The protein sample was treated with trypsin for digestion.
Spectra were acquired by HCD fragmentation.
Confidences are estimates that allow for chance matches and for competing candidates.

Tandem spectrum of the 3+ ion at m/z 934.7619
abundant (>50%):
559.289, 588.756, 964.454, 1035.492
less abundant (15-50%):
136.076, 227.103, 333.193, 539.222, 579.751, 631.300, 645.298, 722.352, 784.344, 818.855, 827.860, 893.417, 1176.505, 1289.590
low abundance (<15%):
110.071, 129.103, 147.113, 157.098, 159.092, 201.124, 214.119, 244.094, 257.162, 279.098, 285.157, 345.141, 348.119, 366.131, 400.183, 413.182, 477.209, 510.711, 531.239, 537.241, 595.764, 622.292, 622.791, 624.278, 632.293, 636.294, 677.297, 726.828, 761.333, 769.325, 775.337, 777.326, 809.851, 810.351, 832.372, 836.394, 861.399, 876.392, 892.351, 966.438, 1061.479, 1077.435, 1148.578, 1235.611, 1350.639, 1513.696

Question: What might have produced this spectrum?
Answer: VGGAN[Deamidated]HSHATQDLYDSIAAGNYPEWK
Confidence: very high

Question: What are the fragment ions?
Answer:
  147.113 y1
  333.193 y2
  559.289 y4
  722.352 y5
  836.394 y6
  893.417 y7
  964.454 y8
  1035.492 y9
  1148.578 y10
  1235.611 y11
  1350.639 y12
  1513.696 y13
  157.098 b2
  214.119 b3
  285.157 b4
  400.183 b5
  537.241 b6
  624.278 b7
  761.333 b8
  832.372 b9
  1061.479 b11
  531.239 b11^2+
  1176.505 b12
  588.756 b12^2+
  1289.590 b13
  645.298 b13^2+
  726.828 b14^2+
  784.344 b15^2+
  827.860 b16^2+
  876.392 y7-NH3
  579.751 b12-H2O^2+
  636.294 b13-H2O^2+
  775.337 b15-H2O^2+
  818.855 b16-H2O^2+
  129.103 a2
  257.162 a4
  201.124 internal SI
  227.103 internal PE
  244.094 internal QD
  279.098 internal YD
  345.141 internal TQD
  348.119 internal YDS-H2O
  366.131 internal YDS
  413.182 internal PEW
  110.071 Imm-H
  136.076 Imm-Y
  159.092 Imm-W

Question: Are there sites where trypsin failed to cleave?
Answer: None.